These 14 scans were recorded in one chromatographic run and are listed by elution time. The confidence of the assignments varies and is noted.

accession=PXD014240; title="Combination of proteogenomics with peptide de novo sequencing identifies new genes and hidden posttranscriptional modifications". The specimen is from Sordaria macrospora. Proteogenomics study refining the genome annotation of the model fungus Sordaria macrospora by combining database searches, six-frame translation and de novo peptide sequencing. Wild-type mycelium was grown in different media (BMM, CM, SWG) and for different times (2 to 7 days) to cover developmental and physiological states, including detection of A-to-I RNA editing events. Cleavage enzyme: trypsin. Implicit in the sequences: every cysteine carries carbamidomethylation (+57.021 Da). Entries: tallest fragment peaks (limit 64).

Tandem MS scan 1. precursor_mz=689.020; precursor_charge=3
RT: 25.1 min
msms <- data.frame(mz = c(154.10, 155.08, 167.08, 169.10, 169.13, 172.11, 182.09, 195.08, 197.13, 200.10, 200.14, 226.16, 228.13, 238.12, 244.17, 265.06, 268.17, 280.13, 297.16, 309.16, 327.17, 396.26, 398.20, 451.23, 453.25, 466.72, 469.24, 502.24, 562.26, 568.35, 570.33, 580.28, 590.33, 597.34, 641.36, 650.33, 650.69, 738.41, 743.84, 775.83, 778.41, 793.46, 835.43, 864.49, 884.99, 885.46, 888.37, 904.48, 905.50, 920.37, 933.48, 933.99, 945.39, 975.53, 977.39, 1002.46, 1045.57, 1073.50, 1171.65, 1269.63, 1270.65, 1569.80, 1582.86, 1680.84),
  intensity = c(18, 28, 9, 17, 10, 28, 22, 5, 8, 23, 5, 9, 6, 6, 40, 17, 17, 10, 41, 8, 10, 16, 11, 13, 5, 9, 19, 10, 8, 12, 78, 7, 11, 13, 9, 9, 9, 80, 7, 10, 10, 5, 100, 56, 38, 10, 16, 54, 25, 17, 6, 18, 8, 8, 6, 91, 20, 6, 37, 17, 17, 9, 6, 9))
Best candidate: QAPAQTAKPVAPS[Phospho]PAPTQPK
Assignment confidence: high, 99%
Annotated peaks:
1002.46	y9
738.41	y7
570.33	y5
904.48	y9-H3PO4
297.16	b3
244.17	y2
1171.65	y12-H3PO4
172.11	a2
200.10	b2
182.09	b2-H2O
1045.57	b11-H2O
469.24	int PAQTA
268.17	int PVA
169.10	int AP
1269.63	y12
265.06	int PS[Phospho]
396.26	int AKPV
597.34	int PAQTAK
398.20	int PAQT
280.13	b3-NH3
169.13	int PV-CO
778.41	b8-H2O
327.17	int PTQ
226.16	y2-H2O
1680.84	y16-NH3
1569.80	y15
650.33	b7-H2O
641.36	y6
197.13	int PV
309.16	int PTQ-H2O
975.53	b10-NH3
228.13	y4-H2O++
1073.50	y10
933.48	y18++
200.14	int AK

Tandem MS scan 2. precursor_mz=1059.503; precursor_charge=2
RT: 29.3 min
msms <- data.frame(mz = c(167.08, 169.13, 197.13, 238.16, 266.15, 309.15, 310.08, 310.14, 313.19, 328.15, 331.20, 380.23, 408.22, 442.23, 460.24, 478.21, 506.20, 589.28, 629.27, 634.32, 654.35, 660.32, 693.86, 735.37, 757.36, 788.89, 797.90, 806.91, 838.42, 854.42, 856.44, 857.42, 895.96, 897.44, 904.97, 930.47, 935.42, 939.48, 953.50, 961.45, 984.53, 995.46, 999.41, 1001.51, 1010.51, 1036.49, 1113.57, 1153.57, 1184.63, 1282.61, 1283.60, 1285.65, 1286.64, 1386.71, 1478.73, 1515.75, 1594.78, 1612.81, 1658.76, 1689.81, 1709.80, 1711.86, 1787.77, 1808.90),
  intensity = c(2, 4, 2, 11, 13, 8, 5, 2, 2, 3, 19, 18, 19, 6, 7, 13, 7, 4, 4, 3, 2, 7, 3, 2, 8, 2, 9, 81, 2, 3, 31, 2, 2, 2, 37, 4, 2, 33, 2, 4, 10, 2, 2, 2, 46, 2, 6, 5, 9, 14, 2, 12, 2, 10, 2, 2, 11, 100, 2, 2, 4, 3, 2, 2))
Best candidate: AAS[Phospho]PVPETTAEKPVAEEPSK
Assignment confidence: high, 99%
Annotated peaks:
1612.81	y15
806.91	y15++
1010.51	p-H3PO4++
904.97	y17++
939.48	y18-H3PO4++
856.44	y8
408.22	b5-H3PO4
331.20	y3
478.21	a5
1285.65	y12
1594.78	y15-H2O
1386.71	y13
984.53	y9
797.90	y15-H2O++
1184.63	y11
309.15	b4-H3PO4
460.24	y4
506.20	b5
660.32	y6
1113.57	y10
442.23	y4-H2O
310.08	b3
169.13	int PV-CO
629.27	int PETTAE
589.28	y5
634.32	b7-H3PO4
693.86	y13++
328.15	int PET
1711.86	y16
1515.75	y14
1689.81	b17-H3PO4
197.13	int PV
735.37	b8-H3PO4
310.14	int PET-H2O
895.96	y17-H2O++
1036.49	b11-H3PO4
313.19	y3-H2O
1808.90	y17
1658.76	b16
838.42	y8-H2O

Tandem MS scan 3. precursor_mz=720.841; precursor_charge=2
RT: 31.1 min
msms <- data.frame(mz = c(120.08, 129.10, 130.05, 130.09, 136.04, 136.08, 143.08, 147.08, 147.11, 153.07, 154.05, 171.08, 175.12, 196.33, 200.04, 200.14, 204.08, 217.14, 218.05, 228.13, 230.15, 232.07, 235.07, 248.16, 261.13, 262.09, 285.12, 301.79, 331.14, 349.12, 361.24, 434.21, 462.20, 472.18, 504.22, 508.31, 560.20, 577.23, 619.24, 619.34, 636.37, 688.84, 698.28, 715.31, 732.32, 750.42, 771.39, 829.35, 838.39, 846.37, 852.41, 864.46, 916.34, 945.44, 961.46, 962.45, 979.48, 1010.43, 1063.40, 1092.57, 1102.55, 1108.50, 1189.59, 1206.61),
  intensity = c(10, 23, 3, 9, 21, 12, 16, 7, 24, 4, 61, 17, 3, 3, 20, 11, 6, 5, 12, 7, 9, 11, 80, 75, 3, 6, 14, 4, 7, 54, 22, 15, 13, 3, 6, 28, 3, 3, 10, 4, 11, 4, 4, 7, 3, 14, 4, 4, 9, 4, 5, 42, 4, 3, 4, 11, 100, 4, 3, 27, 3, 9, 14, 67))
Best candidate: SM[Oxidation]NLDNNQFITK
Assignment confidence: high, 99%
Annotated peaks:
979.48	y8
235.07	b2
248.16	y2
1206.61	y10
349.12	b3
864.46	y7
508.31	y4
1092.57	y9
147.11	y1
129.10	y1-H2O
361.24	y3
171.08	b2-CH4SO
434.21	a4
1189.59	y10-NH3
285.12	b3-CH4SO
750.42	y6
462.20	b4
200.14	int NL-CO
962.45	y8-NH3
636.37	y5
120.08	imm F
230.15	y2-H2O
130.09	y1-NH3
228.13	int NL
504.22	int NNQF
262.09	int M[Oxidation]N
688.84	p-CH4SO++
619.34	y5-NH3
916.34	b8-NH3
961.46	y8-H2O
472.18	int DNNQ
560.20	b5-NH3
577.23	b5

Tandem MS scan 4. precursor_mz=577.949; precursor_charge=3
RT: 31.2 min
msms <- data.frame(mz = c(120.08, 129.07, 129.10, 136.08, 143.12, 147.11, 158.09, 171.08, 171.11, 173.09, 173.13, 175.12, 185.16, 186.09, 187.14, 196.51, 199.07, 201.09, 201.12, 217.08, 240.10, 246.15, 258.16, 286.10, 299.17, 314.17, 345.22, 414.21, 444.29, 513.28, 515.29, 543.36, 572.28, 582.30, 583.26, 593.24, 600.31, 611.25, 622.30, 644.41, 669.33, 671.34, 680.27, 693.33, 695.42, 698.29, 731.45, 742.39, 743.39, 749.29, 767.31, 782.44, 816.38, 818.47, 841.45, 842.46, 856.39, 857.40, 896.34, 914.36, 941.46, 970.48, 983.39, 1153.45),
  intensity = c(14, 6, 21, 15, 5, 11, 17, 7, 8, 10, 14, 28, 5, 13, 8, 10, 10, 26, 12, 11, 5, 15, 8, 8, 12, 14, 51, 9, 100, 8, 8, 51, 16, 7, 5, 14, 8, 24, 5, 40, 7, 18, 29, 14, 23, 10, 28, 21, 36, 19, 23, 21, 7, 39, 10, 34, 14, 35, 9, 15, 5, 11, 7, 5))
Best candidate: RTS[Phospho]SVSSESSTVVGLR
Assignment confidence: medium, 80%
Other contenders: RTSS[Phospho]VSSESSTVVGLR (very low, 15%)
Annotated peaks for the first candidate:
444.29	y4
345.22	y3
543.36	y5
644.41	y6
818.47	y8
680.27	b6-H2O
731.45	y7
175.12	y1
611.25	b5
767.31	b7-H2O
158.09	y1-NH3
572.28	p-NH3+++
914.36	b8
593.24	b5-H2O
173.13	int TV-CO
201.12	int TV
217.08	int SE
199.07	int SE-H2O
698.29	b6
414.21	b4-H3PO4
896.34	b8-H2O
171.11	int GL
513.28	b5-H3PO4
600.31	b6-H3PO4
258.16	b2
983.39	b9-H2O
816.38	b8-H3PO4
143.12	int GL-CO
583.26	a5

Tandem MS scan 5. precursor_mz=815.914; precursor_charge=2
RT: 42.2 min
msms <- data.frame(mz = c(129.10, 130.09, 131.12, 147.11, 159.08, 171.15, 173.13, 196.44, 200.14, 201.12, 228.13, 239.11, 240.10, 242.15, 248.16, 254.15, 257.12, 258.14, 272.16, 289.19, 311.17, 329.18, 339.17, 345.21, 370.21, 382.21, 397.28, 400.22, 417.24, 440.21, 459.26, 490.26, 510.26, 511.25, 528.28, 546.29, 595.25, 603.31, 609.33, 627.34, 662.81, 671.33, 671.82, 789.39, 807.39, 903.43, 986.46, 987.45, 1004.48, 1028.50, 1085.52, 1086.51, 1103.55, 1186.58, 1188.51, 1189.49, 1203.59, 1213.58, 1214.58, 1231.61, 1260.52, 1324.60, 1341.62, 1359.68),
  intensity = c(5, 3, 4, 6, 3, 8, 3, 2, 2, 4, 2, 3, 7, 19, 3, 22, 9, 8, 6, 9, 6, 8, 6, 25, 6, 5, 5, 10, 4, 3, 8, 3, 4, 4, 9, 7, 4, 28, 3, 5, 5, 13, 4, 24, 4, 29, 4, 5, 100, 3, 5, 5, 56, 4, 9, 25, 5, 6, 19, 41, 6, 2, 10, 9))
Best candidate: ASLQQVTNWGSNPTK
Assignment confidence: high, 99%
Annotated peaks:
1004.48	y9
1103.55	y10
1231.61	y11
903.43	y8
603.31	y6
345.21	y3
789.39	y7
254.15	b3-H2O
242.15	int LQ
1214.58	y11-NH3
671.33	y12-H2O++
400.22	b4
1359.68	y12
528.28	b5
257.12	int QQ
329.18	int SLQ
459.26	y4
546.29	y5
370.21	int LQQ
147.11	y1
311.17	int SLQ-H2O
272.16	b3
987.45	y9-NH3
129.10	y1-H2O
627.34	b6
1086.51	y10-NH3
382.21	b4-H2O
201.12	int SL
807.39	p-NH3++
986.46	y9-H2O
511.25	b5-NH3
671.82	y12-NH3++
510.26	b5-H2O
159.08	b2
173.13	int SL-CO
130.09	y1-NH3
248.16	y2
609.33	b6-H2O
200.14	int QV-CO
228.13	int QV

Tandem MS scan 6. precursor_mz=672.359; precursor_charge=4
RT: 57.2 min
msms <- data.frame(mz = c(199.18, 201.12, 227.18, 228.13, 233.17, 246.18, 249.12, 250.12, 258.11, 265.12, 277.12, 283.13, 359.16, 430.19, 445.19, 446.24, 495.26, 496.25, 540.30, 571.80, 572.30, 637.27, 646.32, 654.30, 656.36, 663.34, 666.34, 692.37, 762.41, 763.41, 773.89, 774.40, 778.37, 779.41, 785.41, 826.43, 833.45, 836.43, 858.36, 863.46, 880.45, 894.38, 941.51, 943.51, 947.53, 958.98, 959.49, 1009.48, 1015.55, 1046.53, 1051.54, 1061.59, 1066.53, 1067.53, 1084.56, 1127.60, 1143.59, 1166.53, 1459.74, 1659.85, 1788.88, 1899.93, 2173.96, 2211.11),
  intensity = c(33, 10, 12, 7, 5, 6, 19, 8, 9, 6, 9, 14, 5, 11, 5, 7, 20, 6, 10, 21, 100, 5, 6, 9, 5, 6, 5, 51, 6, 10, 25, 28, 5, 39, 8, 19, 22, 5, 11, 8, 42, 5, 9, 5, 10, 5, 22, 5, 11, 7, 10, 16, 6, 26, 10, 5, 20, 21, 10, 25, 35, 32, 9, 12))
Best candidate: LLTEQAIQELSQSNDKLKQEVDR isolated at M+1
Assignment confidence: fairly high, 90%
Annotated peaks:
1788.88	y15
199.18	a2
1899.93	y16-NH3
774.40	y6
1659.85	y14
773.89	y13++
959.49	y16++ isotope
227.18	b2
2211.11	y19-H2O
430.19	int TEQA
1459.74	y12
1084.56	b19++
646.32	y5
656.36	b6
666.34	y11++
958.98	y16++

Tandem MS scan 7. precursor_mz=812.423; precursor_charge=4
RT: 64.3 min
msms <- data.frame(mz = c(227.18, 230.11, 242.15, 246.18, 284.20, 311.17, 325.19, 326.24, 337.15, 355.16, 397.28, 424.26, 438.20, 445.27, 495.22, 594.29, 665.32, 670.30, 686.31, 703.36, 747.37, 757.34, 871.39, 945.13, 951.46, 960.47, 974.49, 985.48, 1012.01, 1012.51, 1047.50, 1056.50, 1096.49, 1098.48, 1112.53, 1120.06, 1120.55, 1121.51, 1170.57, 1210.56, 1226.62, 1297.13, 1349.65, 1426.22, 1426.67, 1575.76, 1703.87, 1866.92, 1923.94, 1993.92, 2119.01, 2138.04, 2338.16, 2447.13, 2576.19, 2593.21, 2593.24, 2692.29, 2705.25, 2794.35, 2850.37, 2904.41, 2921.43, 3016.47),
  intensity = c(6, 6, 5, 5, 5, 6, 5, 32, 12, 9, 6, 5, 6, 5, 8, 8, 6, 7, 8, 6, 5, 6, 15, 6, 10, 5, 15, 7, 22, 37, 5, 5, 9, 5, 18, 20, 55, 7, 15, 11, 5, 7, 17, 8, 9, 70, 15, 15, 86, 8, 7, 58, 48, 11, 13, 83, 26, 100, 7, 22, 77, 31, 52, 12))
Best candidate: VILAGTVN[Ammonia-loss]GTVTDVGYKPELFDRDEEQAVK
Assignment confidence: medium, 70%
Annotated peaks:
2692.29	y24
1923.94	y16
2850.37	y26
1575.76	y13
2138.04	y18
2921.43	y27
2338.16	y20
1012.51	y17++ isotope
326.24	b3
2904.41	y27-NH3
2593.24	y23
1012.01	y17++
1120.06	y19++
1349.65	y11
1703.87	y14
1866.92	y15
974.49	y8
2576.19	y23-NH3
3016.47	y28-H2O
355.16	int GTVN[Ammonia-loss]
1297.13	y23++
703.36	y6
227.18	int IL
397.28	b4
230.11	int AGT
242.15	int LAG
246.18	y2
445.27	y4

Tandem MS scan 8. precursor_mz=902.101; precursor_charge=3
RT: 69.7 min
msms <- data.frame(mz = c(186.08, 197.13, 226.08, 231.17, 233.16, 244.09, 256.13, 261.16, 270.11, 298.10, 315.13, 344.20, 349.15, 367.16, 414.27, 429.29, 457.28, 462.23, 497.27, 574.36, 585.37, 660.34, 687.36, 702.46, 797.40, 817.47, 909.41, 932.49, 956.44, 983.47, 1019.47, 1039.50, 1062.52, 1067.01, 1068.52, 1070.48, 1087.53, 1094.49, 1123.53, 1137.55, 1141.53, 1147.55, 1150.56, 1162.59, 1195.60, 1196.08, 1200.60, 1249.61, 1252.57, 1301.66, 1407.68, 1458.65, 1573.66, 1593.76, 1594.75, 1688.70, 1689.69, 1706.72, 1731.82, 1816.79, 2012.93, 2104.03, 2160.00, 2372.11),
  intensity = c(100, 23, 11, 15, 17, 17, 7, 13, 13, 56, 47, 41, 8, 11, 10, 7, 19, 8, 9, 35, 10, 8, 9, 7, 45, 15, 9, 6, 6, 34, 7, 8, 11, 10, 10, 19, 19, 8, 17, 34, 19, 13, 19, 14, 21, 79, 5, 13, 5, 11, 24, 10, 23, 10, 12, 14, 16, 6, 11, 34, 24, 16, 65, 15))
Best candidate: ANEPGTLQYHWSASTEDDKPVFIV
Assignment confidence: fairly high, 90%
Annotated peaks:
298.10	b3-NH3
315.13	b3
797.40	y14++
344.20	int PVF
574.36	y5
1407.68	y13
1195.60	y21++
457.28	int PVFI
2372.11	y21-H2O
231.17	y2
817.47	y7
1162.59	y10
1249.61	y11
1593.76	y14
497.27	int PGTLQ
1094.49	b10-NH3
702.46	y6
256.13	int PGT
956.44	b9-H2O
932.49	y8

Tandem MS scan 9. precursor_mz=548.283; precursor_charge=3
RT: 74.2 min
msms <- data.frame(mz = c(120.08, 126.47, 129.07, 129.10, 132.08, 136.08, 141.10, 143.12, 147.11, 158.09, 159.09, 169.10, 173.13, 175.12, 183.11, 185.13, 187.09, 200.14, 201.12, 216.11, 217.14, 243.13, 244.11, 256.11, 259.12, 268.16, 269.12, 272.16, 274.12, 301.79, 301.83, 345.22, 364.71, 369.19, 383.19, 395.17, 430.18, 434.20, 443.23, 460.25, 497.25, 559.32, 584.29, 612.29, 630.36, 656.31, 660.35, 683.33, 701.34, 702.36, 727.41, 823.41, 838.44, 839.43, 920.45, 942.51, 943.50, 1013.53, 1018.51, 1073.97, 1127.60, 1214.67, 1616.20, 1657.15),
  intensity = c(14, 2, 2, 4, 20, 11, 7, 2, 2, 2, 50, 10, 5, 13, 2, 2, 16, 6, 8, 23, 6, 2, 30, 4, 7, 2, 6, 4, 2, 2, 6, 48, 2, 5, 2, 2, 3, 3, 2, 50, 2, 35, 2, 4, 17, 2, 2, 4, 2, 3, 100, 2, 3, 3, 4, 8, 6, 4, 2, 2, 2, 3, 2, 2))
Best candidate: GWWSLASQPAVN[Deamidated]GLR
Assignment confidence: high, 99%
Annotated peaks:
727.41	y7
159.09	imm W
460.25	y4
345.22	y3
559.32	y5
244.11	b2
216.11	a2
630.36	y6
175.12	y1
169.10	int PA
942.51	y9
201.12	int SL
141.10	int PA-CO
173.13	int SL-CO
1013.53	y10
272.16	int SLA
256.11	int WS-H2O
612.29	b5-H2O
683.33	b6-H2O
838.44	y8-NH3
430.18	b3
185.13	int LA
274.12	int WS
268.16	int PAV
701.34	b6
158.09	y1-NH3
183.11	int SL-H2O
383.19	int PAVN[Deamidated]

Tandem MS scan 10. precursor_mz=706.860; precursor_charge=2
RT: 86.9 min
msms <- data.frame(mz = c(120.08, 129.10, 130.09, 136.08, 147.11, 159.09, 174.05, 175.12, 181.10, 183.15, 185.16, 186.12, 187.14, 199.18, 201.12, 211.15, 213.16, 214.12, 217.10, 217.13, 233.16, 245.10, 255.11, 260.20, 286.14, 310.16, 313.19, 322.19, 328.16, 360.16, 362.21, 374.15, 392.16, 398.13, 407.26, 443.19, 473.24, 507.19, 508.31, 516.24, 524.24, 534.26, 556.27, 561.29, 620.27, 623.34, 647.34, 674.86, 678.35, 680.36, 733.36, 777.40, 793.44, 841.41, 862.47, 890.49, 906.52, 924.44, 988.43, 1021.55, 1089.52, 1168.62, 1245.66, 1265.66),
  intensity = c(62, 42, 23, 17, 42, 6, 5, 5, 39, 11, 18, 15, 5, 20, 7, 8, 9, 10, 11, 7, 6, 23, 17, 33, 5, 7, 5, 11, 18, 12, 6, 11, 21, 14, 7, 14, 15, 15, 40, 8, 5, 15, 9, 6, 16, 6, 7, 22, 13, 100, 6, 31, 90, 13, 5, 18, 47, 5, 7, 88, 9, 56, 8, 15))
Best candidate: M[Oxidation]PFDILGDTFLK
Assignment confidence: high, 99%
Annotated peaks:
680.36	y6
793.44	y7
1021.55	y9
120.08	imm F
1168.62	y10
906.52	y8
129.10	y1-H2O
147.11	y1
508.31	y4
181.10	b2-CH4SO
260.20	y2
130.09	y1-NH3
245.10	b2
674.86	p-CH4SO++
392.16	b3
328.16	b3-CH4SO
620.27	b5
1265.66	y11
507.19	b4
473.24	int PFDI
443.19	b4-CH4SO
841.41	b8-CH4SO
360.16	int PFD
217.10	a2
374.15	b3-H2O
1089.52	b10-CH4SO
556.27	b5-CH4SO
407.26	y3
988.43	b9-H2O
733.36	b6
623.34	y5
362.21	int TFL
286.14	int LGD

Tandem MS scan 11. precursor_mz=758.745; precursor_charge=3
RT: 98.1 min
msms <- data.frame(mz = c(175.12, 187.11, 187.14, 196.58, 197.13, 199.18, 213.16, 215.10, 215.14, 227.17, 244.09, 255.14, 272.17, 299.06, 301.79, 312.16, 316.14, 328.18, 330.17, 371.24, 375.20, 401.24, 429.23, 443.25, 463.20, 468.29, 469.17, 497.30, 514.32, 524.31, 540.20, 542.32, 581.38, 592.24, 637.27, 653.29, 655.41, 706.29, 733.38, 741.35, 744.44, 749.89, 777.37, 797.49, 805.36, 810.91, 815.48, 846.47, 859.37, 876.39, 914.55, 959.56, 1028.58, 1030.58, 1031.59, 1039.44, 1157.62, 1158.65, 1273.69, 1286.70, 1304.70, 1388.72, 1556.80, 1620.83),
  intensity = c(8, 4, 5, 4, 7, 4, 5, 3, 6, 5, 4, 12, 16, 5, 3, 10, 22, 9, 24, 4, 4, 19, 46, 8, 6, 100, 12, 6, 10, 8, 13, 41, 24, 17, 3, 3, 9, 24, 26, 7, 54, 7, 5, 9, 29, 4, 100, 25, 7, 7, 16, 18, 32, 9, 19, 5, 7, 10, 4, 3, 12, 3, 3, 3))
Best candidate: LTDVIIPAM[Oxidation]FENVAYIPVPR
Assignment confidence: high, 98%
Annotated peaks:
815.48	y7
468.29	y4
744.44	y6
429.23	b4
542.32	b5
1028.58	y9
581.38	y5
330.17	b3
706.29	int PAM[Oxidation]FEN
401.24	a4
592.24	int PAM[Oxidation]FE
272.17	y2
914.55	y8
255.14	y2-NH3
1304.70	y11
312.16	b3-H2O
514.32	a5
328.18	int DVI
655.41	b6
175.12	y1
524.31	b5-H2O
1157.62	y10
197.13	b2-H2O
463.20	int PAM[Oxidation]F
215.14	b2
187.14	a2
227.17	int II
213.16	int VI
187.11	int DV-CO
371.24	y3
244.09	int EN
199.18	int II-CO
215.10	int DV
1286.70	y11-H2O

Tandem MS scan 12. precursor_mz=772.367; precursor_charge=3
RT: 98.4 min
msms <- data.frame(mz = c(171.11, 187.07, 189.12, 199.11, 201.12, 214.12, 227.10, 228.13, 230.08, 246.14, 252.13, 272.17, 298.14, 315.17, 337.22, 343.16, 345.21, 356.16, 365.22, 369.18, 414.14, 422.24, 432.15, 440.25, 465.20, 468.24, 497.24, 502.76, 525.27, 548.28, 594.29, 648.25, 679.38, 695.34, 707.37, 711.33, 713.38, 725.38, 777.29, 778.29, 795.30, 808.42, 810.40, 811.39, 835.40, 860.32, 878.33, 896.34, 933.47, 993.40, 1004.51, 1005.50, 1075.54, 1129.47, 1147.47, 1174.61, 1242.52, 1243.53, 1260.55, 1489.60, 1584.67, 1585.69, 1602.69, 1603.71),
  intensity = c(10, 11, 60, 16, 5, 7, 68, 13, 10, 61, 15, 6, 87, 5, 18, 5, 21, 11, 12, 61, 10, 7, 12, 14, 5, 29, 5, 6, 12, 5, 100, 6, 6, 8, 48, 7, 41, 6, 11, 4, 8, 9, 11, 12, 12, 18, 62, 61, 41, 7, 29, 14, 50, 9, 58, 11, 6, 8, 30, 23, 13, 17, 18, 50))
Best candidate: GGMGESFETPPGIGGDLPEAAVGGL
Assignment confidence: fairly high, 90%
Annotated peaks:
298.14	int PEA
878.33	b9-H2O
246.14	y3
369.18	int PEAA
896.34	b9
189.12	y2
1147.47	b12
713.38	y8
1260.55	b13
468.24	int PEAAV
1489.60	b16
345.21	y4
1602.69	b17
252.13	int PPG
228.13	y3-H2O
365.22	int PPGI
432.15	b5
525.27	int PEAAVG
777.29	b8-H2O
171.11	y2-H2O
414.14	b5-H2O
230.08	int GGD
1129.47	b12-H2O
795.30	b8
214.12	int VGG
422.24	int PPGIG
993.40	b10
648.25	b7-H2O
343.16	int IGGD
465.20	int SFET

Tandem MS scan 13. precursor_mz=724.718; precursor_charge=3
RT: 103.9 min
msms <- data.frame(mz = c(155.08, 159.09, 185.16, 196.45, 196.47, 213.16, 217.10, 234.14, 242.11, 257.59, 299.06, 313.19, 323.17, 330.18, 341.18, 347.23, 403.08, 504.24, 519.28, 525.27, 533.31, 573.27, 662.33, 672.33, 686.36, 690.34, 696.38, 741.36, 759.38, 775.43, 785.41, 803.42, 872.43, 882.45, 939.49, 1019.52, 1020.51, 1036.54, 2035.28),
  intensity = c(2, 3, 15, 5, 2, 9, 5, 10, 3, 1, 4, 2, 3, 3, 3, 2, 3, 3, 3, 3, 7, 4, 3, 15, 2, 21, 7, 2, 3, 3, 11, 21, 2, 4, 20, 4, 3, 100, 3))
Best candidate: IVGDGTFLFSVPGSVYWISK
Assignment confidence: fairly high, 90%
Annotated peaks:
1036.54	y9
690.34	b7
803.42	b8
939.49	y8
672.33	b7-H2O
185.16	a2
785.41	b8-H2O
234.14	y2
213.16	b2
533.31	y4
696.38	y5
1019.52	b10-H2O
504.24	int PGSVY
242.11	int PGS
341.18	int SVPG
525.27	b6-H2O
159.09	imm W
775.43	a8
155.08	int PG
347.23	y3

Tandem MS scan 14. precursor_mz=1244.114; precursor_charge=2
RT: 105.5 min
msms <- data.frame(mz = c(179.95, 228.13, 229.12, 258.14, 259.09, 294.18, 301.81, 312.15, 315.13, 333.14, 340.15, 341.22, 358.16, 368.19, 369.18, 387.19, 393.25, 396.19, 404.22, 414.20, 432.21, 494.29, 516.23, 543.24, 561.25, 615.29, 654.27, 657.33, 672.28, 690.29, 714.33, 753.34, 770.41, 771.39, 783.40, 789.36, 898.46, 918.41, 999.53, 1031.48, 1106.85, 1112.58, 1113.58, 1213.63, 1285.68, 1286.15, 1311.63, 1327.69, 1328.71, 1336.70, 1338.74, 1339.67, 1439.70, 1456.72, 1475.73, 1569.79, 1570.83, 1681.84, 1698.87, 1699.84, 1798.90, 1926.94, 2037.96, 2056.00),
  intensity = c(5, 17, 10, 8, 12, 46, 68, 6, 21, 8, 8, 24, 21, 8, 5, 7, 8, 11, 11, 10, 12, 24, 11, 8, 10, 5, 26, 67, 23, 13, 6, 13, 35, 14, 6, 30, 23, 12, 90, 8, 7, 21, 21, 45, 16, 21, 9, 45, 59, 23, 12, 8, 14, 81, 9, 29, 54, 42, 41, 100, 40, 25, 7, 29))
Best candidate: SSTGVEEVELENTLTQIM[Dioxidation]TVFK
Assignment confidence: fairly high, 90%
Annotated peaks:
999.53	y8
1456.72	y12
657.33	y5
294.18	y2
1327.69	y11
1213.63	y10
1681.84	y14-NH3
1698.87	y14
770.41	y6
789.36	b8
1569.79	y13
2056.00	y17
1926.94	y16
494.29	y4
898.46	y7
672.28	b7-H2O
1113.58	y9 isotope
315.13	b4-H2O
1112.58	y9
358.16	int VEE
1439.70	y12-NH3
690.29	b7
432.21	b5
918.41	b9
259.09	int EE
404.22	a5
561.25	b6
229.12	int VE
414.20	b5-H2O
393.25	y3
258.14	int TGV
1031.48	b10
333.14	b4
340.15	int VEE-H2O
543.24	b6-H2O
2037.96	y17-H2O